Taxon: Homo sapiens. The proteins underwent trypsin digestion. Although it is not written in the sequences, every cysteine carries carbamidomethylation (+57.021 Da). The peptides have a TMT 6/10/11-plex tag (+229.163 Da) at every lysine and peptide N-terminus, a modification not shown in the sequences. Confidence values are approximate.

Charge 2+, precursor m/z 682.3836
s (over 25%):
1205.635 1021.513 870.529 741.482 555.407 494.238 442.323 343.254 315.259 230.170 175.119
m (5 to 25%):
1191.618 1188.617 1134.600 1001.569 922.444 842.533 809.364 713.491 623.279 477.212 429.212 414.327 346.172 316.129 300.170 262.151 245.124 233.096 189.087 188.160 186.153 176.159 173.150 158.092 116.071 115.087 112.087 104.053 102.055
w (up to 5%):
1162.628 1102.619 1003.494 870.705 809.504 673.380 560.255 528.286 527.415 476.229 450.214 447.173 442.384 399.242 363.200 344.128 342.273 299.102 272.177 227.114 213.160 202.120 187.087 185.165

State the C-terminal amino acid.
Arginine, written R.

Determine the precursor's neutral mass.
1362.753 Da, i.e. (m/z − 1.00728) × 2.

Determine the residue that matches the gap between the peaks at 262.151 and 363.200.
Taking the difference yields 101.049, in agreement with threonine (T), residue mass 101.048.

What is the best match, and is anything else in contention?
LVLWEMTSR (firm)

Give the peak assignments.
175.119  y1+ +R
262.151  y2+ +S
363.200  y3+ +T
494.238  y4+ +M
623.279  y5+ +E
809.364  y6+ +W
922.444  y7+ +L
1021.513  y8+ +V
343.254  b1+ +L
442.323  b2+ +V
555.407  b3+ +L
741.482  b4+ +W
870.529  b5+ +E
1001.569  b6+ +M
1102.619  b7+ +T
158.092  y1-NH3+
245.124  y2-NH3+
346.172  y3-NH3+
476.229  y4-H2O+
477.212  y4-NH3+
1003.494  y8-H2O+
315.259  a1+
414.327  a2+
527.415  a3+
713.491  a4+
842.533  a5+
673.380  precursor-H2O++
185.165  internal-VL-CO
189.087  internal-TS
213.160  internal-VL
233.096  internal-MT
272.177  internal-LW-CO
300.170  internal-LW
316.129  internal-WE
399.242  internal-VLW
429.212  internal-LWE
447.173  internal-WEM
528.286  internal-VLWE
560.255  internal-LWEM
102.055  E immonium
104.053  M immonium
112.087  R-NH3 immonium
230.170  cleaved tag

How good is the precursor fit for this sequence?
Computed m/z 682.3839, giving -0.4 ppm error.